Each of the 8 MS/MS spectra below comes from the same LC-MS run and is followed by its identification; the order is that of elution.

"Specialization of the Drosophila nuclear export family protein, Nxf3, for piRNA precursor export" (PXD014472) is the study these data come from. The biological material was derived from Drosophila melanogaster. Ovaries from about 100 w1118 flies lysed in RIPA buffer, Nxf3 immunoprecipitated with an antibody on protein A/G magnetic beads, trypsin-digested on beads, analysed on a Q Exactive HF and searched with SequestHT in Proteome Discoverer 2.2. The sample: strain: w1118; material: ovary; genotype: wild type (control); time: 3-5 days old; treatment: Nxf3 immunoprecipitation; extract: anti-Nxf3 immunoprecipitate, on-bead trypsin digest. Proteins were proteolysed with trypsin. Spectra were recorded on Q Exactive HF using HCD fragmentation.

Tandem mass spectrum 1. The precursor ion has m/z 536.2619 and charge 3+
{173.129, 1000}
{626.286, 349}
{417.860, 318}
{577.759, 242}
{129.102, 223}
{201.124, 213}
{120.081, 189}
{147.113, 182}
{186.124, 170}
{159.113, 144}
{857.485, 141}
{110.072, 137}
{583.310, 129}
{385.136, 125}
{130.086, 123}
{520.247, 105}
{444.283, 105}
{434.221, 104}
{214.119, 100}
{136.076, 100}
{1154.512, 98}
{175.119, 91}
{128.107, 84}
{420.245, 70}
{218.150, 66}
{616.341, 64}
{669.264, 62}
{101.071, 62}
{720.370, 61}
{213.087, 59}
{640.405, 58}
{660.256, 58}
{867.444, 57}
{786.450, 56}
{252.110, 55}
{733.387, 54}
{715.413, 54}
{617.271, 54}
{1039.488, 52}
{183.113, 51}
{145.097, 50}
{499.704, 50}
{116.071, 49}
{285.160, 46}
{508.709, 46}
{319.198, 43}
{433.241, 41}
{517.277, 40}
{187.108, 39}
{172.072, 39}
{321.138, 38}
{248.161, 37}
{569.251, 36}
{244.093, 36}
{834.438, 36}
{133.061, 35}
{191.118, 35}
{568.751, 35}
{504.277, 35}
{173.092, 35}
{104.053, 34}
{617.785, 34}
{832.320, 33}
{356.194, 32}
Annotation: 101.071 -> imm Q; 104.053 -> imm M; 110.072 -> imm H; 136.076 -> imm Y; 175.119 -> y1; 186.124 -> y3-H2O++; 252.110 -> b2; 504.277 -> y4; 660.256 -> b5; 733.387 -> y6; 834.438 -> y7
Suggested sequence: NHMYNITTQDTIR 90%
PTMs: none; Bonds covered: 6 of 12; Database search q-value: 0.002; Measured neutral mass: 1605.764 Da

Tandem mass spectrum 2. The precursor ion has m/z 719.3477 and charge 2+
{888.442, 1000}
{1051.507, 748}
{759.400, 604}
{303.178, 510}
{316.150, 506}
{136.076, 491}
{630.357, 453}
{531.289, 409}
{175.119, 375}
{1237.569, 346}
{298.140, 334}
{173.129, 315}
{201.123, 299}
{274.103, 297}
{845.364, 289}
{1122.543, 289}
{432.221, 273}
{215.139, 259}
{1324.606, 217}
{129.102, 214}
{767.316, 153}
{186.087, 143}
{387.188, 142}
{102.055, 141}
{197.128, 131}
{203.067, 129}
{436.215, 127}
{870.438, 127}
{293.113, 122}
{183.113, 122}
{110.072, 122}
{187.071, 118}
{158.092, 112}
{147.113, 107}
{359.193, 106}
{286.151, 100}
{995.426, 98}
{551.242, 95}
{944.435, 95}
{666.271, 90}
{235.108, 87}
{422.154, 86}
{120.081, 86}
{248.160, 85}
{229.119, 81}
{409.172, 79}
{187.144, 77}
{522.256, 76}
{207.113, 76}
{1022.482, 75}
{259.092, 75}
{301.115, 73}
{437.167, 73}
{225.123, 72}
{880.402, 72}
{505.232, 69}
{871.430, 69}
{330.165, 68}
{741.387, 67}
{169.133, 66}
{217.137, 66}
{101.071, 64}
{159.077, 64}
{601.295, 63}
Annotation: 101.071 -> imm Q; 102.055 -> imm E; 136.076 -> imm Y; 158.092 -> y1-NH3; 159.077 -> int DA-CO; 173.129 -> a2; 175.119 -> y1; 183.113 -> b2-H2O; 187.071 -> int DA; 201.123 -> b2; 203.067 -> int SD; 207.113 -> int AY-CO; 229.119 -> int EV; 235.108 -> int AY; 259.092 -> int EE; 274.103 -> int SDA; 286.151 -> y2-NH3; 293.113 -> int YE; 298.140 -> b3-H2O; 303.178 -> y2; 316.150 -> b3; 359.193 -> a4; 387.188 -> b4; 422.154 -> int YEE; 432.221 -> y3; 436.215 -> y7-NH3++; 437.167 -> int SDAY; 531.289 -> y4; 630.357 -> y5; 741.387 -> y6-H2O; 759.400 -> y6; 870.438 -> y7-H2O; 888.442 -> y7; 1051.507 -> y8; 1122.543 -> y9; 1237.569 -> y10; 1324.606 -> y11
Suggested sequence: LSDAYEEVVEQR 99%
PTMs: none; Bonds covered: 11 of 11; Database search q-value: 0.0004; Measured neutral mass: 1436.681 Da

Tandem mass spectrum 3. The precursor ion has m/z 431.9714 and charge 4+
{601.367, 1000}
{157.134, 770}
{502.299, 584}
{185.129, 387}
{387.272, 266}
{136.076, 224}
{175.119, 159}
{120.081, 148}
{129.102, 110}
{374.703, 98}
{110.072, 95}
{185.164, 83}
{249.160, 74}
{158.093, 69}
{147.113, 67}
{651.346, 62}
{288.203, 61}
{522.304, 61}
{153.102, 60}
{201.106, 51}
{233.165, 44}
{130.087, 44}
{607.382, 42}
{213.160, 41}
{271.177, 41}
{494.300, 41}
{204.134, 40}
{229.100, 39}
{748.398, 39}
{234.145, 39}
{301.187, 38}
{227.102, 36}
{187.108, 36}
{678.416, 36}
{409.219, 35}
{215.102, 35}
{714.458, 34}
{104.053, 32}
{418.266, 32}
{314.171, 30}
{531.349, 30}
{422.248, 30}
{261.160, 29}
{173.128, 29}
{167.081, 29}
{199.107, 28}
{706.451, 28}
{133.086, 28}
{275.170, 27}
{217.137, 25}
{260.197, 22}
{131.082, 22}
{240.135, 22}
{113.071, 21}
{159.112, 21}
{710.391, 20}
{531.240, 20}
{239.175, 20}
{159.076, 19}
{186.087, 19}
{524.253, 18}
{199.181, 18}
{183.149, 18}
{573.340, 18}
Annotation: 104.053 -> imm M; 110.072 -> imm H; 129.102 -> y1-H2O; 130.087 -> y1-NH3; 136.076 -> imm Y; 147.113 -> y1; 187.108 -> y2-NH3; 204.134 -> y2; 249.160 -> a2; 275.170 -> y3; 502.299 -> y5; 573.340 -> y6; 710.391 -> y7
Suggested sequence: LYPMIEHMHANLAGK 90%
PTMs: none; Bonds covered: 6 of 14; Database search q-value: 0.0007; Measured neutral mass: 1723.856 Da

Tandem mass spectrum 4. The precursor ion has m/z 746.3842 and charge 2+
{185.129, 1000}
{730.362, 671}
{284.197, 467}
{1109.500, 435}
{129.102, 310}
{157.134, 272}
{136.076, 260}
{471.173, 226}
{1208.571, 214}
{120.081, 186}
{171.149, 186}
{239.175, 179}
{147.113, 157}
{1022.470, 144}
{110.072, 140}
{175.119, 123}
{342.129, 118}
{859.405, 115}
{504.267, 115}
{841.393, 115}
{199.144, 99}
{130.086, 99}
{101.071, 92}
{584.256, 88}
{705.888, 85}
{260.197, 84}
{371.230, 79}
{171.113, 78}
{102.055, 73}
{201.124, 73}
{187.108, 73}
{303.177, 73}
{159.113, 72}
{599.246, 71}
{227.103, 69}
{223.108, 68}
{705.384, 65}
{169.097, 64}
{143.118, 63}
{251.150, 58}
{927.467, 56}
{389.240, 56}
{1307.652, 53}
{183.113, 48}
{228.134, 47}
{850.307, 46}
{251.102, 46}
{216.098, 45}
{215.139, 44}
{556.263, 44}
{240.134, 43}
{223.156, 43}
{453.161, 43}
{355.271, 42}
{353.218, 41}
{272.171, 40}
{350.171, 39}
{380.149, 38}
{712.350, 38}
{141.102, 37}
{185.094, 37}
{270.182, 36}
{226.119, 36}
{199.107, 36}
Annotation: 102.055 -> imm E; 129.102 -> y1-H2O; 130.086 -> y1-NH3; 136.076 -> imm Y; 143.118 -> int AV-CO; 147.113 -> y1; 157.134 -> a2; 159.113 -> int VS-CO; 169.097 -> int VS-H2O; 171.113 -> int AV; 171.149 -> int VV-CO; 185.129 -> b2; 187.108 -> int VS; 199.107 -> int EP-CO; 199.144 -> int VV; 223.108 -> int SY-CO; 227.103 -> int EP; 251.102 -> int SY; 260.197 -> y2; 270.182 -> int AVV; 284.197 -> b3; 342.129 -> int PED; 350.171 -> int VSY; 371.230 -> y3-H2O; 389.240 -> y3; 471.173 -> int EPED; 504.267 -> y4; 584.256 -> int PEDEI; 712.350 -> y6-H2O; 730.362 -> y6; 841.393 -> y7-H2O; 859.405 -> y7; 1022.470 -> y8; 1109.500 -> y9; 1208.571 -> y10
Suggested sequence: IAVVSYEPEDEIK 99%
PTMs: none; Bonds covered: 10 of 12; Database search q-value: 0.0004; Measured neutral mass: 1490.754 Da

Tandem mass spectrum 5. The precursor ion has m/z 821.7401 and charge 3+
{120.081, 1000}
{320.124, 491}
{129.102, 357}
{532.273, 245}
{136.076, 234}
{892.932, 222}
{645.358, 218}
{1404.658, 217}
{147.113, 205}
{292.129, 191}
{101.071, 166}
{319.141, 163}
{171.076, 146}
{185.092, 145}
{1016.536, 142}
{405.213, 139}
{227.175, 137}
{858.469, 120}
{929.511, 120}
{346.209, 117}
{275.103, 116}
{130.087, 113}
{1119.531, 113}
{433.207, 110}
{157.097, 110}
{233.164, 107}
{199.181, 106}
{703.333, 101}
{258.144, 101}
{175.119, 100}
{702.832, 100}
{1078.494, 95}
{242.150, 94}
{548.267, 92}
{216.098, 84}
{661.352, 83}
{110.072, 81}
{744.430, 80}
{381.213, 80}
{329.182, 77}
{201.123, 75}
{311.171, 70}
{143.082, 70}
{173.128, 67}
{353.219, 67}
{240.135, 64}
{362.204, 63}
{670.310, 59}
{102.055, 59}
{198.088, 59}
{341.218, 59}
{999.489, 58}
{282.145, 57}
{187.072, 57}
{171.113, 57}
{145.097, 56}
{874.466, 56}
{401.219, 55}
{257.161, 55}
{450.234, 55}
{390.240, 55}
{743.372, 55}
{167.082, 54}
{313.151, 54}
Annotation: 101.071 -> imm Q; 102.055 -> imm E; 110.072 -> imm H; 120.081 -> imm F; 136.076 -> imm Y; 175.119 -> y1; 199.181 -> a2; 227.175 -> b2; 282.145 -> int SPP; 381.213 -> int PPSV; 390.240 -> b3; 401.219 -> y3; 702.832 -> y11++; 703.333 -> y11++ M+1; 892.932 -> y15++; 1078.494 -> y8; 1404.658 -> y11
Suggested sequence: LLYAMSPPSVPQTEYHTFPER 90%
PTMs: none; Bonds covered: 7 of 20; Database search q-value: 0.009; Measured neutral mass: 2462.198 Da

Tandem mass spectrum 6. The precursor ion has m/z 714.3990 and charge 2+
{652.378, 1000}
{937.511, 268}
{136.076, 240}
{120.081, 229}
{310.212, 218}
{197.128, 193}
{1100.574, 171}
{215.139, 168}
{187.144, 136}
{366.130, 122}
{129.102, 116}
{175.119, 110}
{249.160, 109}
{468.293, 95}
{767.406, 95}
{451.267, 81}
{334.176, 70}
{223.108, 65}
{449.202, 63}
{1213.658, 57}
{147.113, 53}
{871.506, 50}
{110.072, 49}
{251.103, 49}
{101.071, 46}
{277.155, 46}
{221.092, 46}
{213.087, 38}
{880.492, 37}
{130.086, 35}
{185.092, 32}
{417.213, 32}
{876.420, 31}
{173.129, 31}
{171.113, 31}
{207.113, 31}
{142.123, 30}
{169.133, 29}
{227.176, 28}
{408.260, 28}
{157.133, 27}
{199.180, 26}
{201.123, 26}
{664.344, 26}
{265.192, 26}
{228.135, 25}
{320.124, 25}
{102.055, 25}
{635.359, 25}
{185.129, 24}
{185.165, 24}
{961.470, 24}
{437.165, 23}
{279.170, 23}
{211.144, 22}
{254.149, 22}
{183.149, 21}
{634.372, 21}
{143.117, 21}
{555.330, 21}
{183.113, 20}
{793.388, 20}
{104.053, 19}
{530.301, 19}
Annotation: 136.076 -> imm Y; 143.117 -> int GL-CO; 171.113 -> int GL; 175.119 -> y1; 185.092 -> int PS; 187.144 -> a2; 197.128 -> b2-H2O; 213.087 -> int DP; 215.139 -> b2; 221.092 -> int YG; 249.160 -> int LY-CO; 277.155 -> int LY; 310.212 -> b3-H2O; 334.176 -> int LYG; 449.202 -> int YGLD; 451.267 -> y4-NH3; 468.293 -> y4; 530.301 -> b5-H2O; 555.330 -> y5; 634.372 -> y6-H2O; 652.378 -> y6; 767.406 -> y7; 880.492 -> y8; 937.511 -> y9; 1100.574 -> y10; 1213.658 -> y11
Suggested sequence: LTLYGLDPSPPVR 99%
PTMs: none; Bonds covered: 9 of 12; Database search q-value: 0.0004; Measured neutral mass: 1426.783 Da

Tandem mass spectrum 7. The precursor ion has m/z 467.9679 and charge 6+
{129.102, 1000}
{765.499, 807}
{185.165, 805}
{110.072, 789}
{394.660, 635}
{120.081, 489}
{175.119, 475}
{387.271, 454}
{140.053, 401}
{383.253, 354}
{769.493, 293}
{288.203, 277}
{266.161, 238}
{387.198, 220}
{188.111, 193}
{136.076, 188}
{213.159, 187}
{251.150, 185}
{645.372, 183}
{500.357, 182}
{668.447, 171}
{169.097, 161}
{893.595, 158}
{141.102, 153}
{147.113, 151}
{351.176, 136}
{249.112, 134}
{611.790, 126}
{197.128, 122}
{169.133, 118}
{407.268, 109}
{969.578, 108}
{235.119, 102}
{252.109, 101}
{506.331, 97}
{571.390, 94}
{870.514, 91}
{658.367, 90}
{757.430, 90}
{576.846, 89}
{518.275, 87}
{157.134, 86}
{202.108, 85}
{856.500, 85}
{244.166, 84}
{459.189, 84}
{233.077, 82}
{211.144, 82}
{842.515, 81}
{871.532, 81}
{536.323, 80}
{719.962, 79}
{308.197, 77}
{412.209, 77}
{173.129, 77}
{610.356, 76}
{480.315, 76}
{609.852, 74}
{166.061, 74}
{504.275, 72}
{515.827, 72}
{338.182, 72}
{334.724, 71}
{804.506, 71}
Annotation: 110.072 -> imm H; 141.102 -> int PA-CO; 169.097 -> int PA; 169.133 -> int PV-CO; 175.119 -> y1; 185.165 -> a2; 197.128 -> int PV; 211.144 -> int PL; 213.159 -> b2; 235.119 -> int HP; 251.150 -> int LH; 252.109 -> int NH; 266.161 -> int HK; 288.203 -> y2; 308.197 -> int PPL; 334.724 -> y6++; 351.176 -> int VNH; 383.253 -> y7++; 387.271 -> y3; 407.268 -> int PPLV; 480.315 -> y13+++; 500.357 -> y4; 506.331 -> int PPLVV; 515.827 -> y9++; 571.390 -> y5; 668.447 -> y6; 719.962 -> y13++; 757.430 -> b7; 765.499 -> y7; 870.514 -> b8; 893.595 -> y8; 969.578 -> b9
Suggested sequence: VLVNHPPLVVKPAPVVLHKPPAIVLR 99%
PTMs: none; Bonds covered: 14 of 25; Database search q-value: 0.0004; Measured neutral mass: 2801.764 Da

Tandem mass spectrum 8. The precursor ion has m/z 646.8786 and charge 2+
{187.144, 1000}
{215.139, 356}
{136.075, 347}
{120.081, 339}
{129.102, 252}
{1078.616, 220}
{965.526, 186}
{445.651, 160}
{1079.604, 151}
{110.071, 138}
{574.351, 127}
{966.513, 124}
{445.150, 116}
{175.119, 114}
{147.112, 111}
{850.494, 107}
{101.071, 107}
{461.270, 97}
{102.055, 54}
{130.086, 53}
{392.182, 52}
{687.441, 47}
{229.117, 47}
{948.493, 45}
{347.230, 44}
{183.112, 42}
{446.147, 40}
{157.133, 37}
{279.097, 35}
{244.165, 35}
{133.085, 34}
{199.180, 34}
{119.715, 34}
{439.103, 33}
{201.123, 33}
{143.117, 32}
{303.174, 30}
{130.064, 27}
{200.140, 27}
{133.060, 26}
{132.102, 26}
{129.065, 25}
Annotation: 129.102 -> y1-H2O; 130.086 -> y1-NH3; 136.075 -> imm Y; 147.112 -> y1; 183.112 -> int SL-H2O; 187.144 -> a2; 201.123 -> int SL; 215.139 -> b2; 229.117 -> int ID; 279.097 -> int DY; 347.230 -> y3; 392.182 -> int IDY; 461.270 -> y4; 574.351 -> y5; 687.441 -> y6; 850.494 -> y7; 948.493 -> y8-NH3; 965.526 -> y8; 1078.616 -> y9
Suggested sequence: TLIDYLLNSLK 99%
PTMs: none; Bonds covered: 8 of 10; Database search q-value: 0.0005; Measured neutral mass: 1291.743 Da